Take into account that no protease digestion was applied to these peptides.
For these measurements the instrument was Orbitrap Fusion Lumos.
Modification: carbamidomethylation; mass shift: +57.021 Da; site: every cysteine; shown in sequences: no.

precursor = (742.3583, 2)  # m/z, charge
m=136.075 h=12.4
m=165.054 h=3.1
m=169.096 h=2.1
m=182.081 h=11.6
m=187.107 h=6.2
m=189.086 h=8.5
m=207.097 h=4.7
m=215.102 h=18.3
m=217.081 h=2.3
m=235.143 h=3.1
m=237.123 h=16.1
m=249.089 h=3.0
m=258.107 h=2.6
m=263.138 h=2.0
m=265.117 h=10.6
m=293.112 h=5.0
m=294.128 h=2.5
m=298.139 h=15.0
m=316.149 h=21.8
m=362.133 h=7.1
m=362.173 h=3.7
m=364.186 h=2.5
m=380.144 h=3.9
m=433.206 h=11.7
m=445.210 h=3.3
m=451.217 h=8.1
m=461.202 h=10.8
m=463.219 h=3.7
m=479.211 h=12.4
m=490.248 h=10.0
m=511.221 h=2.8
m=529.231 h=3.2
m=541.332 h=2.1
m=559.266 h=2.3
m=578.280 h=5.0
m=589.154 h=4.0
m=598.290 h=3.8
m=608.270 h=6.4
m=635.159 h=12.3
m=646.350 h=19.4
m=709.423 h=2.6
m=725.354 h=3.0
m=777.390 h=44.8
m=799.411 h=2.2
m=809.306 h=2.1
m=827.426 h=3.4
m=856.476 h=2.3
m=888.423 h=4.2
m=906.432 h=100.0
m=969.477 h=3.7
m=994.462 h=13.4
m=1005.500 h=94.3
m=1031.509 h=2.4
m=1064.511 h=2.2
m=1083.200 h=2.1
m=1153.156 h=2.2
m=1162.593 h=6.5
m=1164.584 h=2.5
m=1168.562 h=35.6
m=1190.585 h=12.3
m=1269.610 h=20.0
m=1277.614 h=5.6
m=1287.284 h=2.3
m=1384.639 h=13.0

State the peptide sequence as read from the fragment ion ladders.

The precursor sits at m/z 742.3583 with charge 2+, so the neutral mass is 1482.702 Da.

y fragments, read from the C-terminus, starting with one water and one proton (19.018):
y2 207.097: +188.079 = possibly G + M, or S + T
y3 294.128: +87.031 = S
y5 490.248: +196.120 = possibly P + V
y6 646.350: +156.102 = R
y7 777.390: +131.040 = M
y8 906.432: +129.042 = E
y9 1005.500: +99.068 = V
y10 1168.562: +163.062 = Y
y11 1269.610: +101.048 = T
y12 1384.639: +115.029 = D
Step from the final y ion to the whole peptide (MH+): 99.07 = V

With a proton (1.007) as the starting point, the b ladder from the N-terminus reads:
b2 215.102: +214.095 = possibly D + V
b3 316.149: +101.047 = T
b4 479.211: +163.062 = Y
b5 578.280: +99.069 = V
b? 994.462: +416.182 = residues left unassigned
b? 1190.585: +196.123 = possibly P + V
b? 1277.614: +87.029 = S
Gap from the last b ion to MH+ - H2O: 188.08 = possibly S + T

Partial sequence: VDTYVEMR[196.123 Da]S[188.079 Da].

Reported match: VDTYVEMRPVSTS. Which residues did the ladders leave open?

- PV: calculated 196.121, observed 196.123
- TS: calculated 188.080, observed 188.079
Whole peptide: calculated 1482.702 Da, measured 1482.702.

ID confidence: 99%
Peaks accounted for:
mz,ion
207.097,y2 +TS
294.128,y3 +S
490.248,y5 +PV
646.350,y6 +R
777.390,y7 +M
906.432,y8 +E
1005.500,y9 +V
1168.562,y10 +Y
1269.610,y11 +T
1384.639,y12 +D
215.102,b2 +VD
316.149,b3 +T
479.211,b4 +Y
578.280,b5 +V
994.462,b8 +EMR
1190.585,b10 +PV
1277.614,b11 +S
189.086,y2-H2O
888.423,y8-H2O
445.210,y8-NH3^2+
298.139,b3-H2O
461.202,b4-H2O
187.107,a2
451.217,a4
1162.593,a10
217.081,DT internal
235.143,YV-CO internal
237.123,TY-CO internal
263.138,YV internal
265.117,TY internal
362.133,DTY-H2O internal
364.186,TYV internal
380.144,DTY internal
136.075,immonium Y